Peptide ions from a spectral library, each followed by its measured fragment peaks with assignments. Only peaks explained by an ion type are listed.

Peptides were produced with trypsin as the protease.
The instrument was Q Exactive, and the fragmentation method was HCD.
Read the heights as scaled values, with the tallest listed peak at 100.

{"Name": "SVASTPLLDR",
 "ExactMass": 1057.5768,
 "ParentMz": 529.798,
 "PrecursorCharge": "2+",
 "mz": [112.087,141.065,143.118,159.077,159.113,171.112,175.119,181.096,183.150,187.108,199.108,199.181,211.144,227.176,240.134,258.144,290.147,307.187,327.165,348.704,403.230,516.309,596.345,613.368,714.412,801.448,872.484],
 "intensity": [3,3,4,4,100,5,28,3,4,47,3,4,4,4,3,9,2,7,3,4,3,3,3,41,8,25,60],
 "ann": ["R-NH3 immonium","internal-AS-H2O","internal-VA-CO","internal-AS","a2","internal-VA","y1","internal-TP-H2O","internal-PL-CO","b2","internal-TP","internal-LL-CO","internal-PL","internal-LL","b3-H2O","b3","y2","y5++","b4-H2O","y6-H2O++","y3","y4","y5-NH3","y5","y6","y7","y8"]}
ID confidence: 99%

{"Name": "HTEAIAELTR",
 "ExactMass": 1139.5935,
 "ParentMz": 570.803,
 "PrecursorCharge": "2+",
 "mz": [110.072,112.087,158.092,173.092,175.119,201.087,203.102,211.119,221.105,231.097,239.114,259.140,276.167,302.132,314.171,350.144,368.155,389.251,415.217,421.180,439.194,518.292,534.267,552.279,561.798,589.331,623.318,702.412,734.350,752.356,773.453,902.495,985.523,1003.542],
 "intensity": [100,2,3,1,9,2,2,7,2,2,28,4,1,2,2,3,2,6,1,1,5,3,1,2,47,11,2,7,2,1,18,37,2,37],
 "ann": ["H immonium","R-NH3 immonium","y1-NH3","internal-EA-CO","y1","internal-EA","internal-TE-CO","a2","b2-H2O","internal-TE","b2","y2-NH3","y2","internal-TEA","internal-EAI","b3-H2O","b3","y3","internal-TEAI","b4-H2O","b4","y4","b5-H2O","b5","prec-H2O++","y5","b6","y6","b7-H2O","b7","y7","y8","y9-H2O","y9"]}
ID confidence: 99%

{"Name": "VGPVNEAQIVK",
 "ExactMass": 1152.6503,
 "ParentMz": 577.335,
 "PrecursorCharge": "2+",
 "mz": [129.103,130.087,147.113,157.098,226.155,246.182,254.150,311.171,315.130,359.266,440.213,443.190,450.236,470.300,487.327,490.779,499.288,511.252,519.286,527.797,558.361,639.306,687.404,784.414,801.447,900.517,997.568,1054.586],
 "intensity": [38,13,34,8,15,19,21,9,5,9,8,10,4,4,8,6,59,5,4,11,28,11,19,5,100,32,10,12],
 "ann": ["a2","y1-NH3","y1","b2","a3","y2","b3","internal-PVN","internal-NEA","y3","internal-PVNE","internal-NEAQ","b5-NH3","y4-NH3","y4","y9-NH3++","y9++","internal-PVNEA","y10-NH3++","y10++","y5","internal-PVNEAQ","y6","y7-NH3","y7","y8","y9","y10"]}
ID confidence: 99%

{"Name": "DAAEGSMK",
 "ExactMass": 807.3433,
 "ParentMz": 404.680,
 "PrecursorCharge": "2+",
 "mz": [115.087,129.103,130.086,143.081,147.113,159.077,173.092,187.071,201.087,258.110,274.103,278.154,365.186,422.206,533.240,551.248,622.285],
 "intensity": [8,45,10,5,20,100,8,47,8,7,9,12,5,28,6,23,43],
 "ann": ["internal-AA-CO","y1-H2O","y1-NH3","internal-AA","y1","a2","internal-AE-CO","b2","internal-AE","b3","internal-EGS","y2","y3","y4","y5-H2O","y5","y6"]}
ID confidence: 99%